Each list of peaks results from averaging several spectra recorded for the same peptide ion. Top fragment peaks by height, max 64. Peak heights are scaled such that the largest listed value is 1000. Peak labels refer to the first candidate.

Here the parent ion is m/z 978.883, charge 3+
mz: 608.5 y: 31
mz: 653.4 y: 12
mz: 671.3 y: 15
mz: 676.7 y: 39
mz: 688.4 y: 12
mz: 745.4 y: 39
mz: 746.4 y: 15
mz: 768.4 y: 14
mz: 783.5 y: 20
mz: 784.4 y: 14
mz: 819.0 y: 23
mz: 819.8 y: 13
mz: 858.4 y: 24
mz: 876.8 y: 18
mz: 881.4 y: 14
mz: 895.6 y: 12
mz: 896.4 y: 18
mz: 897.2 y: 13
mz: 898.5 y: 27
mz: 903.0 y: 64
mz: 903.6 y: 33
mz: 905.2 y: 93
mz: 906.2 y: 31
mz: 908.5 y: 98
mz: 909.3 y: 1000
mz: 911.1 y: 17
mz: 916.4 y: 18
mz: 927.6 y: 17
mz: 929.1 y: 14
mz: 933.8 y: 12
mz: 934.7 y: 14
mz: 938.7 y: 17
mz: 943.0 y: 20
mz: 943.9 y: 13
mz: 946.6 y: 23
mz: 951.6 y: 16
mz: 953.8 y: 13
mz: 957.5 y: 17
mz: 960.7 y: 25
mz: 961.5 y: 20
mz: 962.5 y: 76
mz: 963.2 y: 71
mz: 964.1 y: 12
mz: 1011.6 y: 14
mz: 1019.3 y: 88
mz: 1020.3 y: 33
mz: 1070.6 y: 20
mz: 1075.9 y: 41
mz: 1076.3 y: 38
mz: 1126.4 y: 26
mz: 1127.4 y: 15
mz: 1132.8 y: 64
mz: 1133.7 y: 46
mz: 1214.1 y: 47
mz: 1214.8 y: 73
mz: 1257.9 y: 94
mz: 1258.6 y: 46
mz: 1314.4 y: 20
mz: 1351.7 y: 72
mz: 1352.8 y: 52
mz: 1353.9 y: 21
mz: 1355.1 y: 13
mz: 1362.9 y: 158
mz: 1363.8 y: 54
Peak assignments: 909.3 [y26^3], 1362.9 [y26^2], 1257.9 [y24^2], 905.2 [y18^2], 1019.3 [y20^2], 962.5 [y19^2], 1132.8 [y22^2], 1214.1 [y23^2], 1075.9 [y21^2], 745.4 [y7], 608.5 [y6], 898.5 [b8], 858.4 [y8], 819.0 [y16^2], 1070.6 [y10], 746.4 [y7 iso1]
First choice: PLPLSYNLLDGDATLPAIVLLHGLFGSK
Match confidence: confident
Mods: none | Calculated monoisotopic mass: 2933.6266 Da

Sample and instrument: This one is from Rattus norvegicus. Fragmentation mode: CID. The fragment scans are low resolution (about ±0.5 m/z).